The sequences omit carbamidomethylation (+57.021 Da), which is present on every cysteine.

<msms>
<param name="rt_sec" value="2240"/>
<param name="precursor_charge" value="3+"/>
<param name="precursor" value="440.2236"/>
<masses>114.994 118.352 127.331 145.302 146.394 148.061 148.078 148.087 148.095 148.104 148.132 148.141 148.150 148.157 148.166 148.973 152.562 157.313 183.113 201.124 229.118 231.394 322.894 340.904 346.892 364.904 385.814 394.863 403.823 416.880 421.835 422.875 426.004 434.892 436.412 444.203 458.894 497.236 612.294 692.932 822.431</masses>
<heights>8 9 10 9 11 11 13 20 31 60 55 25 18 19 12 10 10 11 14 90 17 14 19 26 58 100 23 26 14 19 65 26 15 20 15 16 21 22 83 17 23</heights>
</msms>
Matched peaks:
- 444.203: y3 +HCK
- 612.294: y5 +PA
- 822.431: y7 +PI
- 229.118: b2 +DL
- 497.236: b5 +GPN
- 201.124: a2
Call: DLGPNPIPAHCK (0.90)
Mods: only the fixed ones | Molecular formula: C57H91N17O17S | Theoretical neutral mass: 1317.6500 Da | Intensity explained: 23% | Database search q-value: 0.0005 | Observed mass: 1317.649 Da

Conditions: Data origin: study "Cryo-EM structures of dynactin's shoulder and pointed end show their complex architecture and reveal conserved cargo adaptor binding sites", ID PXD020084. The biological source of the sample is Homo sapiens. Sample conditions: run type: fraction series; material: purified dynactin complex from brain; treatment: BS3 crosslinking; dose: 1.5 mM BS3; time: 2 hours crosslinking at 4 °C; extract: strong cation exchange crosslink enrichment; fraction: SCX fractions 16-17. Enzyme: trypsin. Instrument: Orbitrap Fusion Lumos.